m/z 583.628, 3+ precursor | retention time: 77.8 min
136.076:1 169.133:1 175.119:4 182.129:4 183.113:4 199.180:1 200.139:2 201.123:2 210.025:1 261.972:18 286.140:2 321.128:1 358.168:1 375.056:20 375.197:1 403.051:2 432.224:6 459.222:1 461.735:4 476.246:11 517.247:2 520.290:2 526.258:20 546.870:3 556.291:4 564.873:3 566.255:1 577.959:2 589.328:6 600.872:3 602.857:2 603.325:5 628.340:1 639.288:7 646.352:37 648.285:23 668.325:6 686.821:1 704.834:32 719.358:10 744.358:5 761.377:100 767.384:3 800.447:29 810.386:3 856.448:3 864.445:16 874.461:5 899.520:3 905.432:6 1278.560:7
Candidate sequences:
* QVLIEDEWYNRQR | 0.99
Calculated monoisotopic mass: 1747.8642 Da | Cleavages seen: 5 of 12 | Measured neutral mass: 1747.862 Da | Order not shown by the fragments: Q1-V2, I4-D6, W8-Q12
Fragment ions:
immonium Y	136.076
y1	175.119
a2	200.139
y6^2	461.735
y7-H2O^2	517.247
y7^2	526.258
y4-NH3	556.291
p-NH3^3	577.959
y9-H2O^2	639.288
y10^2	704.834
y5-NH3	719.358
y11^2	761.377
b7-NH3	810.386
y6-NH3	905.432
y9-NH3	1278.560

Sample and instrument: The sample was taken from Chlamydomonas reinhardtii. Peptides were produced with trypsin as the protease. Source instrument: Q Exactive HF.